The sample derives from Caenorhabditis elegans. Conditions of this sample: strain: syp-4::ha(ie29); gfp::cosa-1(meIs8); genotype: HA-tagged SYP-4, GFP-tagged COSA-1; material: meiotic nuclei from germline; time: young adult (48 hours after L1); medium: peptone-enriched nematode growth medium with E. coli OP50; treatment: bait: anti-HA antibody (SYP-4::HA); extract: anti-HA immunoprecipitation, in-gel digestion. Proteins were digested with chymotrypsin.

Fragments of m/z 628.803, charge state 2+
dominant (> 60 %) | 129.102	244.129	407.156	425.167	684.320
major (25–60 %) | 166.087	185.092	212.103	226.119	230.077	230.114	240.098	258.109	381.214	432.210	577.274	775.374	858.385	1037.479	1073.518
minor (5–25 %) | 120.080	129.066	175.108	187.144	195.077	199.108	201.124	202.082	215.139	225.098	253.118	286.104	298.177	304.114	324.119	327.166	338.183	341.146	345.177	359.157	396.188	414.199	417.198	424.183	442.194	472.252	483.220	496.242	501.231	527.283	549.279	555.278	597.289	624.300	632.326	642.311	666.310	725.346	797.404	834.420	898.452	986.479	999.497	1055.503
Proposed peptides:
* QETTISTDKSF (confident, 99%)
Modifications: none
Theoretical neutral mass: 1255.5932 Da
Matched intensity: 42%
Source protein: Ribosomal RNA processing protein 1 homolog (rrp-1, Q18674)
Position in protein: 148-158
Taxon: Caenorhabditis elegans
Neutral mass: 1255.591 Da
Order not shown by the fragments: Q1-E2
Explained peaks: 684.32 y(6), 432.21 int STDK, 230.11 a(2), 381.21 y(3), 240.10 b(2)-H2O, 858.39 b(8)-H2O, 1073.52 b(10)-H2O, 258.11 b(2), 166.09 y(1), 442.19 b(4)-H2O, 120.08 immonium F, 797.40 y(7), 253.12 y(2), 496.24 y(4), 341.15 b(3)-H2O, 597.29 y(5), 555.28 b(5)-H2O, 999.50 y(9), 345.18 int TDK, 327.17 int TDK-H2O, 417.20 int ISTD, 304.11 int STD, 666.31 y(6)-H2O, 359.16 b(3), 286.10 int STD-H2O, 898.45 y(8), 642.31 b(6)-H2O, 986.48 b(9)-H2O